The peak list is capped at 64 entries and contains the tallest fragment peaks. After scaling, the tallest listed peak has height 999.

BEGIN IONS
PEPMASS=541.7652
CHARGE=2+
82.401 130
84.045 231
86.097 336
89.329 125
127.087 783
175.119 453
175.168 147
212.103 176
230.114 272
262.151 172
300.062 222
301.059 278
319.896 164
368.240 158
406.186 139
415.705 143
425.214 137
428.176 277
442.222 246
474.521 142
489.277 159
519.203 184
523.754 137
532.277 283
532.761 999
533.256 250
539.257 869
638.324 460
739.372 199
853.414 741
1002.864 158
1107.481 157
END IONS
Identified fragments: 175.119 [y1]; 262.151 [y2]; 425.214 [y3]; 539.257 [y4]; 638.324 [y5]; 739.372 [y6]; 853.414 [y7]; 230.114 [b2]; 212.103 [b2-H2O]; 428.176 [b4-NH3]; 532.761 [precursor-H2O++]; 533.256 [precursor-NH3++]; 84.045 [Q-NH3 immonium]
Peptide call: QTNTVNYSR (confidence 0.99)
Mods: none | Formula: C44H71N15O17 | Matched intensity: 56% | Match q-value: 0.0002 | Neutral mass: 1081.516 Da

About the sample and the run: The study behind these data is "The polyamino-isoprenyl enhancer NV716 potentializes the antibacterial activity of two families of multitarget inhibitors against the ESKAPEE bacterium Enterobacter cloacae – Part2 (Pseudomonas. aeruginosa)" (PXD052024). The specimen is from Pseudomonas aeruginosa BWHPSA046. Sample conditions: strain: PAO1; material: total cell lysate; extract: streptavidin enrichment of desthiobiotin-clicked proteins. Peptides were generated by digestion with trypsin. The instrument used was Q Exactive Plus. Note that fragments of known charge are reported as if singly charged.